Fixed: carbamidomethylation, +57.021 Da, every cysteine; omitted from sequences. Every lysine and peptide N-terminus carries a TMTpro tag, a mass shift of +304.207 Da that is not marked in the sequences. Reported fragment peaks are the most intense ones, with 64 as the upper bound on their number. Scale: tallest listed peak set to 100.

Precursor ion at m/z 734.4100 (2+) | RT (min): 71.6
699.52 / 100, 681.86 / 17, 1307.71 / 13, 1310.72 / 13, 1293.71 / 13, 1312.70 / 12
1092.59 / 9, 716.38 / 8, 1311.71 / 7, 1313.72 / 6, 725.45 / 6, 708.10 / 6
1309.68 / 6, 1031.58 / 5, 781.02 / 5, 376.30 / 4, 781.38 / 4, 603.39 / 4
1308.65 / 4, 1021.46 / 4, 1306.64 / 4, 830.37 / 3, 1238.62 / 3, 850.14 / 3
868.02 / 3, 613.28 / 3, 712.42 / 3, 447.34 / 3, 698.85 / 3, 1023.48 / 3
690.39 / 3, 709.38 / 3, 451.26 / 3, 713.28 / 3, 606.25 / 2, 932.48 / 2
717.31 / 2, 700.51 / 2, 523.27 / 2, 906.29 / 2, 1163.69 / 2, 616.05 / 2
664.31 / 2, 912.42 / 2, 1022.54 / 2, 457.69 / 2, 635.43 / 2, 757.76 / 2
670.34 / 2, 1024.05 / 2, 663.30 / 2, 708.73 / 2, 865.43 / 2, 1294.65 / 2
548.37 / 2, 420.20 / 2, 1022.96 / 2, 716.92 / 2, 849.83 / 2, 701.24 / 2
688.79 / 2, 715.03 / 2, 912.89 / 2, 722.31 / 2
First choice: AAGVETVVFDR (strong)
Modified residues: only the fixed ones
Precursor error: +0.0 ppm
Matched intensity: 16%
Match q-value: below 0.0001
Organism: Streptomyces formicae
Stretches of unproven order: G3-V4, E5-V7, F9-D10
Explained peaks:
* 1293.71 = b_10
* 1092.59 = y_10
* 725.45 = prec-H2O(2+)
* 1031.58 = b_8
* 376.30 = b_1
* 603.39 = b_4
* 1021.46 = y_9
* 447.34 = b_2
* 932.48 = b_7
* 1022.54 = y_9 iso1
* 1294.65 = b_10 iso1

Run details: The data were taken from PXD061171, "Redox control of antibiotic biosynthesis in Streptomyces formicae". Organism(s): Streptomyces formicae. Recorded for this sample: material: whole-cell biomass; medium: SFM agar; time: 5 days growth. The digest was prepared with trypsin. Instrument: Orbitrap Eclipse (fragmentation by CID). The fragment scans are low resolution (about ±0.5 m/z).